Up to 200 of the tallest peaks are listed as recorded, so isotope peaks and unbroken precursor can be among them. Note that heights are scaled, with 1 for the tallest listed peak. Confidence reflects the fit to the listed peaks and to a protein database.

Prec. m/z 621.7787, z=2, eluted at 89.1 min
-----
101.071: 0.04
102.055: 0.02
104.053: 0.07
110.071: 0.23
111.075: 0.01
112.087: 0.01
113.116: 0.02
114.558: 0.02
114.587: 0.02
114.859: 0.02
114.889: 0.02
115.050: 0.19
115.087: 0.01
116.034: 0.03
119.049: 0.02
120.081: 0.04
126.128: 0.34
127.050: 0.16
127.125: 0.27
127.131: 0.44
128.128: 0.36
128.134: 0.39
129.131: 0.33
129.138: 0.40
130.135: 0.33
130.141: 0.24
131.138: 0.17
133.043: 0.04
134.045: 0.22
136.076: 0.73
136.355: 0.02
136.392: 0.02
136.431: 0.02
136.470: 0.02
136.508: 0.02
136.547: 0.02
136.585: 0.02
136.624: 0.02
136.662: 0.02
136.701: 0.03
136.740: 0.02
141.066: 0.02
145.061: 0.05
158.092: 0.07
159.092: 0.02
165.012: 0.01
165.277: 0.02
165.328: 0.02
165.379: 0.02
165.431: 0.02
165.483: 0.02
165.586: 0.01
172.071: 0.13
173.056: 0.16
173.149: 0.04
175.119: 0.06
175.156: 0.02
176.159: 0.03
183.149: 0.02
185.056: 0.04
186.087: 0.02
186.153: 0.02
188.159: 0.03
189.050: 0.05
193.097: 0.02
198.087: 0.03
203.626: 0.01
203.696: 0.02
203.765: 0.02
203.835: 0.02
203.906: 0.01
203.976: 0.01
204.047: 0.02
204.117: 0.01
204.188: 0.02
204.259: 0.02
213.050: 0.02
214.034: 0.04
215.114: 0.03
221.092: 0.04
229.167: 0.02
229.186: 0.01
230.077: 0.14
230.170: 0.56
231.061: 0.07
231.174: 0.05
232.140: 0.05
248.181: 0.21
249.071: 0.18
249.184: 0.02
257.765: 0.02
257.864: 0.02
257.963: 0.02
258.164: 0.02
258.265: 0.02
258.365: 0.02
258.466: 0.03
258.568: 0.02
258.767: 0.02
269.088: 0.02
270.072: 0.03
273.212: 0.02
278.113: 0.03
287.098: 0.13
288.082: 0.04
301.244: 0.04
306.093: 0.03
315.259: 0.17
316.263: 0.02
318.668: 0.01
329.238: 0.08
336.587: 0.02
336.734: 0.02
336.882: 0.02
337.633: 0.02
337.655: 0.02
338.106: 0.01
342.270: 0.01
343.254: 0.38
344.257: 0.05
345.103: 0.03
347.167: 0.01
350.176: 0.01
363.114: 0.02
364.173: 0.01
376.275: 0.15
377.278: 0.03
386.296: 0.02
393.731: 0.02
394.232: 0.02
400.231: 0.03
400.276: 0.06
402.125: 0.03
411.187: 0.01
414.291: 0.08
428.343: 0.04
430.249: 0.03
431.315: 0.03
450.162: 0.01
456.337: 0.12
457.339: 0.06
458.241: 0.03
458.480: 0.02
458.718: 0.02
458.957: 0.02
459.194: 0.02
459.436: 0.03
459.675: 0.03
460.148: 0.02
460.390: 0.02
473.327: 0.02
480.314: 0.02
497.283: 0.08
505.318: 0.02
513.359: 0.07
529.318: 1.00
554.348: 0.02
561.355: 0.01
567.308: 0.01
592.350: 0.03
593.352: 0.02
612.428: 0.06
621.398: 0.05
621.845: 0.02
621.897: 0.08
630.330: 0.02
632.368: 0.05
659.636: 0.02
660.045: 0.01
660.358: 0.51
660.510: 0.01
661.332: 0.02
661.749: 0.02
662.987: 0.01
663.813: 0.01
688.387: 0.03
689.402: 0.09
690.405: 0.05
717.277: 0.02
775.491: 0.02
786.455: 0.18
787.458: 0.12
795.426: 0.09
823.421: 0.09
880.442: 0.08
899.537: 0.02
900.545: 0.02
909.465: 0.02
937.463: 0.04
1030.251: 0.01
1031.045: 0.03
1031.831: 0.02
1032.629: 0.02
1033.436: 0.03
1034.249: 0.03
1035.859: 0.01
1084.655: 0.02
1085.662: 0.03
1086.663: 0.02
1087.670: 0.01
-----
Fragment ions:
mz,ion
134.05,y1
249.07,y2
306.09,y3
363.11,y4
343.25,b1
414.29,b2
529.32,b3
660.36,b4
823.42,b5
880.44,b6
937.46,b7
116.03,y1-H2O
231.06,y2-H2O
288.08,y3-H2O
345.10,y4-H2O
402.13,y5-H2O
315.26,a1
386.30,a2
632.37,a4
795.43,a5
909.47,a7
115.05,int GG
145.06,int GD-CO
172.07,int GGG
173.06,int GD
193.10,int YG-CO
221.09,int YG
230.08,int GGD
278.11,int YGG
287.10,int GGGD
104.05,imm(M)
136.08,imm(Y)
230.17,cleaved tag
126.13,reporter
127.13,reporter
127.13,reporter
128.13,reporter
128.13,reporter
129.13,reporter
129.14,reporter
130.14,reporter
130.14,reporter
131.14,reporter
231.17,cleaved tag iso1
316.26,a1 iso1
344.26,b1 iso1
Sequence: [+229.1629]-LADMYGGGDD
ID confidence: confident
Monoisotopic mass: 1241.5437 Da | Cleavages seen: 9 of 9 | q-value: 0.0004 | From protein: Cadherin-2 (Cdh2, P15116) | Neutral mass: 1241.543 Da | Residues whose order the peaks leave open: none

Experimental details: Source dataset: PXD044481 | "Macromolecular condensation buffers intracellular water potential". Sample organism: Mus musculus. Recorded for this sample: material: primary lung fibroblasts; tmt channels: control, hypoosmotic, hyperosmotic, low temperature, high temperature (duplicates) mixed in one run. The proteins had been digested by trypsin. The peptide ions were fragmented by HCD; the mass spectrometer was Q Exactive.